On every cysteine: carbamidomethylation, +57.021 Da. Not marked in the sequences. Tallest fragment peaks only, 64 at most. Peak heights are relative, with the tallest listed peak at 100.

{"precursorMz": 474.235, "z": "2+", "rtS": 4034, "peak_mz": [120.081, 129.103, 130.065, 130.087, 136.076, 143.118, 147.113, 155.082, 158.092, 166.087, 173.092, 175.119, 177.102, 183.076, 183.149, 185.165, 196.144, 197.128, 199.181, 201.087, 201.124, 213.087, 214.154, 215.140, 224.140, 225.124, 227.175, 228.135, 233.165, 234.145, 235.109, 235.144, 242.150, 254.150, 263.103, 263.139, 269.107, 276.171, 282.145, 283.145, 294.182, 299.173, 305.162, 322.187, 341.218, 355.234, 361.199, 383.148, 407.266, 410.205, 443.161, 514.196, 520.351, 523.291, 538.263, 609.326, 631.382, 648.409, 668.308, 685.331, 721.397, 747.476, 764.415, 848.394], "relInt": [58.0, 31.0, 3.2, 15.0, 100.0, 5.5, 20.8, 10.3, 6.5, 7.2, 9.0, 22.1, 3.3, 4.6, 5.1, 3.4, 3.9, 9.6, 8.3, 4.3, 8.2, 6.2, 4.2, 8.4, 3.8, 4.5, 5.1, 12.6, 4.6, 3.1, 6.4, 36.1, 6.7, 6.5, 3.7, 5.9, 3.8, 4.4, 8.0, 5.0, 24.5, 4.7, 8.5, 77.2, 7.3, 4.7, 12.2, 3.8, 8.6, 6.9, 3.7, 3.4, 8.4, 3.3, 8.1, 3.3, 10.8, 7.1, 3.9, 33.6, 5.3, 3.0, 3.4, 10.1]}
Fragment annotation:
* 175.119 = y1 +R
* 322.187 = y2 +F
* 538.263 = y4 +TD
* 685.331 = y5 +F
* 848.394 = y6 +Y
* 263.139 = b2 +VY
* 410.205 = b3 +F
* 158.092 = y1-NH3
* 305.162 = y2-NH3
* 668.308 = y5-NH3
* 235.144 = a2
* 235.109 = internal-DF-CO
* 263.103 = internal-DF
* 120.081 = imm. F
* 136.076 = imm. Y
Candidate: VYFTDFR - fairly confident
Matched intensity: 52%
Bond coverage: 5 of 6
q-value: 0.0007
Observed mass: 946.455 Da

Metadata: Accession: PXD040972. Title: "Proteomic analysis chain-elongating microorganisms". Cell pellets lysed by bead beating in TEAB/NaDOC/B-PER, TCA precipitation, reduction, alkylation, trypsin digestion, HLB SPE; nanoLC C18 (EASY-nLC 1200) with Q Exactive Plus Orbitrap, DDA top 10, label-free quantification. Sample conditions: organism: Clostridium kluyveri-dominated enrichment culture; material: cell pellet; medium: mineral medium. Digestion was done with trypsin. For these spectra the fragmentation method was HCD.